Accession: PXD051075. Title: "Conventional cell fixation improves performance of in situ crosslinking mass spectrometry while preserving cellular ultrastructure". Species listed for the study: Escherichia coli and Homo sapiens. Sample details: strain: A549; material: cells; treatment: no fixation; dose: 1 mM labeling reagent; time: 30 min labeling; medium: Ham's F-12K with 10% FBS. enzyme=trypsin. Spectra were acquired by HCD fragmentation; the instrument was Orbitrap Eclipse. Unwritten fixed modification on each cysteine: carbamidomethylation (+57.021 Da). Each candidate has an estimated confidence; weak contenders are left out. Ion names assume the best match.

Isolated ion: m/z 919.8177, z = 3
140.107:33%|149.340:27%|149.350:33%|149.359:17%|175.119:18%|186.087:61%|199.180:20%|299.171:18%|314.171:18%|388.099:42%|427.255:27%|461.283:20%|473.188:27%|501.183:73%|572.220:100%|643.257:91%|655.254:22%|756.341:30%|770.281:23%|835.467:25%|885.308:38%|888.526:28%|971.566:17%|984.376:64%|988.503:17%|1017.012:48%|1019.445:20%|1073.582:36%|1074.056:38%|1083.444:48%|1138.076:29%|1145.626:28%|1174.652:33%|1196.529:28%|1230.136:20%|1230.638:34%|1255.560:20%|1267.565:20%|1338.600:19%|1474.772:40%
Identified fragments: 175.119 is y(1) +R, 461.283 is y(4) +GTK, 888.526 is y(9), 1174.652 is y(12) +TGQ, 1474.772 is y(15) +GGW, 988.503 is y(19)++, 1017.012 is y(20)++ +G, 1138.076 is y(22)++ +EI, 1230.136 is y(23)++ +K(prop), 186.087 is b(2) +GQ, 299.171 is b(3) +I, 427.255 is int. IK(prop)E, 1230.638 is y(23)++ 13C
Sequence: GQIK(prop)EIGWTDVGGWTGQGGSILGTKR
Confidence: low, 40%
Next best: another sequence or form, low, 60%
Neutral mass: 2756.431 Da